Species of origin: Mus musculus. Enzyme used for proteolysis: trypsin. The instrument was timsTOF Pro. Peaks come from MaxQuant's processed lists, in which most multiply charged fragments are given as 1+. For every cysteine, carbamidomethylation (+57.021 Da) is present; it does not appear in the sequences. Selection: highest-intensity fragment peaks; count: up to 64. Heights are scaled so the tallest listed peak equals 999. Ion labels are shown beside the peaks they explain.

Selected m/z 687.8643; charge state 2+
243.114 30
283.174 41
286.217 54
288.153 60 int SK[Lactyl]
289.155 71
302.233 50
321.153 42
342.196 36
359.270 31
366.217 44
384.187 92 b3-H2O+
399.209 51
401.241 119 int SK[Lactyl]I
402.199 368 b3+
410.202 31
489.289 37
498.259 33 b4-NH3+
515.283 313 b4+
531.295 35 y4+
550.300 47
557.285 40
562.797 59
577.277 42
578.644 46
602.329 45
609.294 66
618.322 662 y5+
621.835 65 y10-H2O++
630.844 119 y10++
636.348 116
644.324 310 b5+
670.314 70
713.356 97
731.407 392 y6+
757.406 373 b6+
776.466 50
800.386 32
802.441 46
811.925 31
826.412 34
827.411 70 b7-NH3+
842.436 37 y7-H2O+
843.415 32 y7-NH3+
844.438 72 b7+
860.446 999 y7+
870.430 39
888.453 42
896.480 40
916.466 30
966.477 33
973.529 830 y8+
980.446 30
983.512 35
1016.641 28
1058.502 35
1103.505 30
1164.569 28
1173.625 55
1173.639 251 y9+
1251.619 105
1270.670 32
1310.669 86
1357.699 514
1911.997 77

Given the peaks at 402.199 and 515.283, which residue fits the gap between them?
Subtraction gives 113.084, which matches the residue mass of leucine or isoleucine (L/I) (113.084).

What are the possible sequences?
NSK[Lactyl]IEISELNR
Posterior probability: 90%
Runners-up: none

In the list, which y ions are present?
y4, y5, y6, y7, y8, y9 and y10.